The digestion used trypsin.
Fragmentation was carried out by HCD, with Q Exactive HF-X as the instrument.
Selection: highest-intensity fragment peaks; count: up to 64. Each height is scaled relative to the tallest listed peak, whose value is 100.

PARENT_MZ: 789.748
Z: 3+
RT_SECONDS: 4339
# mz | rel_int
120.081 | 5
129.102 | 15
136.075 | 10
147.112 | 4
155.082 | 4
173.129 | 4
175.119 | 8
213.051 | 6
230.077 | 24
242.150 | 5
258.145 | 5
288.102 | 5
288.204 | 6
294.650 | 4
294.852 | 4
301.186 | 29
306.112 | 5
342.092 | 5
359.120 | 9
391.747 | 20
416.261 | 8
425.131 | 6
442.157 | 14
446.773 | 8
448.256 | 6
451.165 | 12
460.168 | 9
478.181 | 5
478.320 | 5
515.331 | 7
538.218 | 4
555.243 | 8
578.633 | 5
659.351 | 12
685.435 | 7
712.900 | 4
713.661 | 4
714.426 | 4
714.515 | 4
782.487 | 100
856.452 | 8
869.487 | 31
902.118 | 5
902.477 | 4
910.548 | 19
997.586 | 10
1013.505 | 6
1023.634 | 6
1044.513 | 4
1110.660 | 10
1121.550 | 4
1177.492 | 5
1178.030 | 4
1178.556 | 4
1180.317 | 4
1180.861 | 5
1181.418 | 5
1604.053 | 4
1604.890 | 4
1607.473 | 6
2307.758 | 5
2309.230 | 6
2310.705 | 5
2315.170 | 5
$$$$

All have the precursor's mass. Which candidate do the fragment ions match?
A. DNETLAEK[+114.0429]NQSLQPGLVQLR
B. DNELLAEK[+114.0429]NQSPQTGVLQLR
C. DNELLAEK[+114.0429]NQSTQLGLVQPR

Answer: A (DNETLAEK[+114.0429]NQSLQPGLVQLR). Matched b and y ions per candidate: 13 for A, 7 for B and 7 for C.

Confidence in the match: secure, 99%
Ions assigned: int PG 155.082; y1 175.119; b2-NH3 213.051; b2 230.077; int LQ 242.150; y2 288.204; b3-NH3 342.092; b3 359.120; y7²⁺ 391.747; y3 416.261; b4-H2O 442.157; b4 460.168; y4 515.331; b5-H2O 555.243; y6 685.435; y7 782.487; y8 910.548; y9 1023.634; y10 1110.660